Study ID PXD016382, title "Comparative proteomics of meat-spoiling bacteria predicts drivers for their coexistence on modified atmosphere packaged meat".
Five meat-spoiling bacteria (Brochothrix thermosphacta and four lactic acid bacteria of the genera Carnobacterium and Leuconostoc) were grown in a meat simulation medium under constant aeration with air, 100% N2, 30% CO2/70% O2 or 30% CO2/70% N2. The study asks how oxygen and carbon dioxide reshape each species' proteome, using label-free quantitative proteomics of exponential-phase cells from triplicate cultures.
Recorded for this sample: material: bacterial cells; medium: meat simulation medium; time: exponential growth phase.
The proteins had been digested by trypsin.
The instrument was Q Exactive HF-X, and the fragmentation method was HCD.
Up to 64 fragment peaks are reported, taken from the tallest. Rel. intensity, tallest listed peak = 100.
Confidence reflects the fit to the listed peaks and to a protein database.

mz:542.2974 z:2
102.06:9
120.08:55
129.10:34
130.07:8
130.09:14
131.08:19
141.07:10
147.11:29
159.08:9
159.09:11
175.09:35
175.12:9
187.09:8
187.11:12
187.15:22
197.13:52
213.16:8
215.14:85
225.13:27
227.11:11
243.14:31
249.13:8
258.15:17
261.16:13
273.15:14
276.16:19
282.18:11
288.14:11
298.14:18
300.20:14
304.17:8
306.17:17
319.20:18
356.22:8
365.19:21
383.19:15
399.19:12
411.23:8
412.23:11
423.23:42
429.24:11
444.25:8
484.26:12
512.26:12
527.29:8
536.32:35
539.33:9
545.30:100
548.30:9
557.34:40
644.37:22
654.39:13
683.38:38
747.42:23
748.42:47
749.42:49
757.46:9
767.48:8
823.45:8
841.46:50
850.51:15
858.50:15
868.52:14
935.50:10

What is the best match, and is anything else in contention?
  ELGTFLFEK (99%)

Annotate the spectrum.
a2	215.14
immonium F	120.08
y7	841.46
y3	423.23
y5	683.38
y4	536.32
y1-H2O	129.10
b2	243.14
y1	147.11
b2-H2O	225.13
y2	276.16
y2-H2O	258.15
b4-H2O	383.19
y1-NH3	130.09
y7-H2O²⁺	412.23
a1	102.06
y7-H2O	823.45
Further peaks fit a co-eluting peptide: DSLKIPITLVPEATK (3+, m/z 542.33): y3 319.20, b4 444.25, y5 545.30, b5 557.34, y6 644.37, b6 654.39, b7 767.48, y8 858.50, b8 868.52